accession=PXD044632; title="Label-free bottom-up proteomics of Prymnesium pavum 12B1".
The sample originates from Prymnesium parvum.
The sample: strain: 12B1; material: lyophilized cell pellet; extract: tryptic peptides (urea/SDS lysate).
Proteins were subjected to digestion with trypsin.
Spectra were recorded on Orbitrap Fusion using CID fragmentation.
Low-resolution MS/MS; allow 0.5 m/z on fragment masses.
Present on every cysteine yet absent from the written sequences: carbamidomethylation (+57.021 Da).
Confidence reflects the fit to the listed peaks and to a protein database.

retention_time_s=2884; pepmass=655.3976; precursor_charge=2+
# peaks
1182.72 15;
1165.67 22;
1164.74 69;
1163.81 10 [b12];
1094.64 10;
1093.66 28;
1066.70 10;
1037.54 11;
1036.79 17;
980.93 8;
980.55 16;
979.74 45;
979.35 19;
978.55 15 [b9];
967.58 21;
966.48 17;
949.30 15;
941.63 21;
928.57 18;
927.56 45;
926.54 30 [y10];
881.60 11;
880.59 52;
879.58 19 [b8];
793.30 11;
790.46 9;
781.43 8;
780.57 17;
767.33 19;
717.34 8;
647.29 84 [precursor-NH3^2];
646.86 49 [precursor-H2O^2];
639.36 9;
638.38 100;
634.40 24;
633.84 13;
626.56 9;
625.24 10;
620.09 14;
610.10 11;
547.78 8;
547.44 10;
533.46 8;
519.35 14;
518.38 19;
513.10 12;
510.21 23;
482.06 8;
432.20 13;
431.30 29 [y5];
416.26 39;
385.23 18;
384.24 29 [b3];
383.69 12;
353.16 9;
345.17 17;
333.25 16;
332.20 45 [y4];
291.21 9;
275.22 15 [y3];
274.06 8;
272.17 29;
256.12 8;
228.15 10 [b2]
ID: VQRPLTAIVGGAK
Reliability: 0.99
Modifications: none | Chemical formula: C58H104N18O16 | Monoisotopic mass: 1308.7878 Da | Precursor error: -5.4 ppm | Species: Prymnesium parvum | Order taken from the database: V1-Q2, P4-I8, G11-A12